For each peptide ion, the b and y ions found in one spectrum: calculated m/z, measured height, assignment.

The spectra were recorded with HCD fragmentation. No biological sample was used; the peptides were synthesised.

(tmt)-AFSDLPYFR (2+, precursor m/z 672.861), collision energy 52
{175.119, 539} (y1)
{301.207, 410} (b1)
{322.187, 90} (y2)
{448.276, 170} (b2)
{485.251, 30} (y3)
{535.308, 110} (b3)
{582.303, 100} (y4)
{650.335, 999} (b4)
{695.388, 150} (y5)
{763.419, 60} (b5)

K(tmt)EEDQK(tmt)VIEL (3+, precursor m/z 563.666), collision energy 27
{261.145, 100} (y2)
{487.308, 100} (b2)
{608.851, 899} (b6 2+)
{616.350, 100} (b3)
{658.385, 999} (b7 2+)
{714.927, 599} (b8 2+)
{779.448, 200} (b9 2+)

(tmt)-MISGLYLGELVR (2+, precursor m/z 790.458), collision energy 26
{175.119, 729} (y1)
{274.187, 50} (y2)
{361.211, 999} (b1)
{387.271, 480} (y3)
{474.295, 819} (b2)
{561.327, 320} (b3)
{573.336, 130} (y5)
{618.348, 90} (b4)
{686.420, 140} (y6)
{731.432, 370} (b5)
{849.483, 280} (y7)
{894.496, 350} (b6)
{962.567, 70} (y8)
{1007.580, 250} (b7)
{1019.588, 300} (y9)
{1064.601, 100} (b8)
{1106.620, 839} (y10)
{1193.644, 549} (b9)
{1219.704, 749} (y11)
{1306.728, 190} (b10)
{1405.796, 390} (b11)

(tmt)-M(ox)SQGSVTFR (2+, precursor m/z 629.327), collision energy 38
{175.119, 999} (y1)
{322.187, 170} (y2)
{377.206, 190} (b1)
{423.235, 70} (y3)
{464.238, 30} (b2)
{522.303, 70} (y4)
{592.296, 80} (b3)
{609.336, 50} (y5)
{649.318, 50} (b4)
{666.357, 160} (y6)
{736.350, 120} (b5)
{794.416, 400} (y7)
{835.418, 80} (b6)
{881.448, 450} (y8)
{936.466, 100} (b7)

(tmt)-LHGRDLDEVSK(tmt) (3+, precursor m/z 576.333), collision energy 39
{240.660, 30} (b2 2+)
{343.254, 230} (b1)
{347.222, 80} (b4 2+)
{376.276, 579} (y1)
{404.735, 270} (b5 2+)
{461.277, 50} (b6 2+)
{463.308, 559} (y2)
{480.313, 120} (b2)
{518.790, 999} (b7 2+)
{562.376, 260} (y3)
{583.312, 300} (b8 2+)
{595.833, 50} (y8 2+)
{624.343, 100} (y9 2+)
{632.846, 90} (b9 2+)
{676.362, 80} (b10 2+)
{691.419, 420} (y4)
{692.873, 200} (y10 2+)
{806.446, 90} (y5)
{919.530, 30} (y6)
{1034.557, 40} (y7)
{1036.574, 50} (b7)

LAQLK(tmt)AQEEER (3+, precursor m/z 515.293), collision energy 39
{175.119, 565} (y1)
{185.128, 276} (b2)
{304.162, 368} (y2)
{313.187, 263} (b3)
{433.204, 197} (y3)
{559.804, 999} (y7 2+)
{562.247, 329} (y4)
{616.346, 841} (y8 2+)
{680.375, 723} (y9 2+)
{690.305, 210} (y5)
{715.894, 618} (y10 2+)
{761.342, 631} (y6)

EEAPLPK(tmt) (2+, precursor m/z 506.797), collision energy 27
{259.092, 110} (b2)
{330.130, 80} (b3)
{342.236, 300} (y4 2+)
{376.276, 40} (y1)
{377.755, 160} (y5 2+)
{427.182, 10} (b4)
{473.328, 999} (y2)
{540.266, 30} (b5)
{586.413, 40} (y3)
{683.465, 280} (y4)
{754.502, 30} (y5)

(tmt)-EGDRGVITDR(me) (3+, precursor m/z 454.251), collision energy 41
{189.135, 999} (y1)
{304.162, 70} (y2)
{344.185, 80} (b4 2+)
{359.213, 100} (b1)
{372.696, 40} (b5 2+)
{405.209, 270} (y3)
{415.746, 100} (y7 2+)
{416.234, 120} (b2)
{422.230, 60} (b6 2+)
{478.772, 20} (b7 2+)
{501.770, 70} (y9 2+)
{518.293, 280} (y4)
{529.296, 30} (b8 2+)
{531.261, 210} (b3)
{586.809, 50} (b9 2+)
{617.362, 50} (y5)
{674.383, 120} (y6)

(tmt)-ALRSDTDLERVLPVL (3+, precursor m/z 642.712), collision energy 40
{132.102, 122} (y1)
{231.170, 82} (y2)
{285.700, 194} (b3 2+)
{301.207, 122} (b1)
{328.223, 204} (y3)
{329.216, 61} (b4 2+)
{386.729, 999} (b5 2+)
{413.263, 10} (y7 2+)
{414.291, 143} (b2)
{437.253, 51} (b6 2+)
{441.307, 41} (y4)
{494.767, 836} (b7 2+)
{551.309, 296} (b8 2+)
{615.830, 275} (b9 2+)
{693.881, 102} (b10 2+)
{696.477, 61} (y6)
{743.415, 51} (b11 2+)
{756.923, 20} (y13 2+)
{772.451, 41} (b5)
{799.957, 41} (b12 2+)
{825.519, 102} (y7)
{938.603, 235} (y8)
{988.526, 51} (b7)
{1053.630, 31} (y9)
{1101.610, 10} (b8)
{1154.678, 153} (y10)
{1230.653, 20} (b9)
{1269.705, 31} (y11)
{1356.737, 31} (y12)

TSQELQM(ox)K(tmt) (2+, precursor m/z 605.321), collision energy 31
{189.087, 100} (b2)
{317.146, 130} (b3)
{376.276, 549} (y1)
{382.731, 100} (y4 2+)
{446.188, 390} (b4)
{511.281, 120} (y6 2+)
{523.311, 759} (y2)
{554.797, 80} (y7 2+)
{559.272, 90} (b5)
{651.370, 999} (y3)
{764.454, 569} (y4)
{893.496, 460} (y5)

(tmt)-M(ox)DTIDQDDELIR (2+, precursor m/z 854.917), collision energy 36
{175.119, 649} (y1)
{288.203, 70} (y2)
{377.206, 60} (b1)
{401.287, 300} (y3)
{492.233, 100} (b2)
{530.330, 999} (y4)
{593.280, 70} (b3)
{645.357, 759} (y5)
{706.364, 140} (b4)
{760.384, 90} (y6)
{821.391, 160} (b5)
{888.442, 859} (y7)
{949.450, 20} (b6)
{1003.469, 180} (y8)
{1064.477, 50} (b7)
{1116.553, 350} (y9)
{1179.504, 70} (b8)
{1217.601, 430} (y10)
{1308.546, 70} (b9)
{1332.628, 260} (y11)
{1421.630, 20} (b10)